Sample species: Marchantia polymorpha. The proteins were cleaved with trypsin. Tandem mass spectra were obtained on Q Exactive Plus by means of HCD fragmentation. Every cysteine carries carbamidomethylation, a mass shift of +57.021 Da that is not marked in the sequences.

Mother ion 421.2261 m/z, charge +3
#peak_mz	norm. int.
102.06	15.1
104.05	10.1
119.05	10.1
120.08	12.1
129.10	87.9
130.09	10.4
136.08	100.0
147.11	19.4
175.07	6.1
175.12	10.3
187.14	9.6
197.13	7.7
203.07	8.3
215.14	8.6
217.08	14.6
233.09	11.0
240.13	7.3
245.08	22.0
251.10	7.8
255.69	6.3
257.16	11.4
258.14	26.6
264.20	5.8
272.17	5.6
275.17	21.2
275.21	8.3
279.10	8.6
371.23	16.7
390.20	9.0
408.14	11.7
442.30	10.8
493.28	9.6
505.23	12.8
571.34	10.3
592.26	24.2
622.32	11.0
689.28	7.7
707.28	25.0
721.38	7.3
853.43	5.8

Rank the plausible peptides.
VKITLDSDDQK, confident

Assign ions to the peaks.
129.10: y1-H2O; 130.09: y1-NH3; 147.11: y1; 257.16: y2-H2O; 258.14: y2-NH3; 275.17: y2; 390.20: y3; 442.30: b4; 505.23: y4; 592.26: y5; 689.28: y6-H2O; 707.28: y6
Probable second peptide in the scan: YDEMVESMKK [z=3] - 275.21: y2; 279.10: b2; 408.14: b3; 493.28: y4; 622.32: y5; 721.38: y6